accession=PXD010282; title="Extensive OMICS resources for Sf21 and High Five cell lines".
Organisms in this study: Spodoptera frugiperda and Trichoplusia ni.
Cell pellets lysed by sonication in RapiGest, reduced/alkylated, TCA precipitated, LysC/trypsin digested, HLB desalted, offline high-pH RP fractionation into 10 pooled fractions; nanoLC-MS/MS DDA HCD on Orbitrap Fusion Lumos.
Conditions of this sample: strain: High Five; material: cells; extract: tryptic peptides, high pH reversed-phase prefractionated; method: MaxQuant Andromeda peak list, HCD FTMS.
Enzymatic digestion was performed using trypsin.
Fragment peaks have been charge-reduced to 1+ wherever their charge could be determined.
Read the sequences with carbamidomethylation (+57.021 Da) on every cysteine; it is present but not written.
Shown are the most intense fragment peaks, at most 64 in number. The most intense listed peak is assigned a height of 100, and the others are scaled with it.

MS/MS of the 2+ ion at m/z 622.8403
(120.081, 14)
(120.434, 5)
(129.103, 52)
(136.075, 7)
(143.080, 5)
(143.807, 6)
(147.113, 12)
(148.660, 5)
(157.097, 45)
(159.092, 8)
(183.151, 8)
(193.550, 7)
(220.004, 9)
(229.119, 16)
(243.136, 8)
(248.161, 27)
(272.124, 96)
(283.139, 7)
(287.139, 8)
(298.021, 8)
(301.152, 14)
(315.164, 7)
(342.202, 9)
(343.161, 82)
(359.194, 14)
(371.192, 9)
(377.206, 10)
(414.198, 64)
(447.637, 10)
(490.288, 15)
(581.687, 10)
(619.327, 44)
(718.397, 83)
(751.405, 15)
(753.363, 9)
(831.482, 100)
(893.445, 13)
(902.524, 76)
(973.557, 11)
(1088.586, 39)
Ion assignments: 147.11 y1; 248.16 y2; 377.21 y3; 490.29 y4; 619.33 y5; 718.40 y6; 831.48 y7; 902.52 y8; 973.56 y9; 1088.59 y10; 157.10 b1; 272.12 b2; 343.16 b3; 414.20 b4; 359.19 y3-H2O; 129.10 a1; 315.16 a3; 143.08 internal AA; 229.12 internal VE; 243.14 internal EL; 342.20 internal LVE; 371.19 internal DAAL
Interpretation: (carb)-LDAALVELETK (prob. 0.90)
Mods: carbamylation on the N-terminus
Elemental formula: C54H93N13O20
Mass error: +0.1 ppm
Explained intensity: 84%
Cleavages seen: 10 of 10
Measured neutral mass: 1243.666 Da
Residues whose order the peaks leave open: none